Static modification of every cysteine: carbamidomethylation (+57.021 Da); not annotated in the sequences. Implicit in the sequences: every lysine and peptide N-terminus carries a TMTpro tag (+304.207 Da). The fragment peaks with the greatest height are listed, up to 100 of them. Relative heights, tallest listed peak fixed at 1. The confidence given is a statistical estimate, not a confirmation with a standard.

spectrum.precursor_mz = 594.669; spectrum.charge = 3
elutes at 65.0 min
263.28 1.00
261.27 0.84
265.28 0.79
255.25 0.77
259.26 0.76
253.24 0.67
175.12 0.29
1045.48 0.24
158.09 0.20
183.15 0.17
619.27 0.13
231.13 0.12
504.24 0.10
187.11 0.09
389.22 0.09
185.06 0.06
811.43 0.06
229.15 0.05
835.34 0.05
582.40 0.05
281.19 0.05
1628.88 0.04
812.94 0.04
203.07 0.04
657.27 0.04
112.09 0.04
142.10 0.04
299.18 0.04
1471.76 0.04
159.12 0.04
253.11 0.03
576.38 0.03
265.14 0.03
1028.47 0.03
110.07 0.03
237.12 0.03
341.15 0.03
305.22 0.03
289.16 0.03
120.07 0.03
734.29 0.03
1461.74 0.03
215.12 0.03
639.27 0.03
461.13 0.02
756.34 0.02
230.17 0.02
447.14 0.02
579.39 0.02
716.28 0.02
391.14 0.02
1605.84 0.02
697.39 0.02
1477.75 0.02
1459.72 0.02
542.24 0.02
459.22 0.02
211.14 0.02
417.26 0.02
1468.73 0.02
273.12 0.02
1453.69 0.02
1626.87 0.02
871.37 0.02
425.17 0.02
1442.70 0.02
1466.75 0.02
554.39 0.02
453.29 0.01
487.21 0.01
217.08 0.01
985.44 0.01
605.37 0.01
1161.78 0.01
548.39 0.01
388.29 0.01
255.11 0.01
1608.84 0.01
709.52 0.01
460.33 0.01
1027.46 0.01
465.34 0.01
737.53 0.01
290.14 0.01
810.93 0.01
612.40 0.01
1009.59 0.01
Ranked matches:
- KPITDDDVDR (high)
Mods: only the fixed ones | Calculated monoisotopic mass: 1780.9816 Da | Intensity explained: 14% | Order taken from the database: P2-I3
Peak identities: immonium R-17 at 112.09; y1 at 175.12; y2-17 at 273.12; y2 at 290.14; whole tag at 305.22; y3 at 389.22; y4-17 at 487.21; y4 at 504.24; y5 at 619.27; b7(2+) at 697.39; a1 at 709.52; y6-18 at 716.28; y6 at 734.29; b1 at 737.53; y7 at 835.34; y9-18 at 1027.46; y9-17 at 1028.47; y9 at 1045.48

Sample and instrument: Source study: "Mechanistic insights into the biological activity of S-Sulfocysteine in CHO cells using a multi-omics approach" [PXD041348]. Sample source (organism): Cricetulus griseus. Conditions of this sample: run type: fraction series; strain: CHO-K1 GS; material: cells; extract: tryptic peptides, high pH reversed-phase fraction; fraction: fraction 2. Digestion protease: trypsin. Instrument: timsTOF Pro.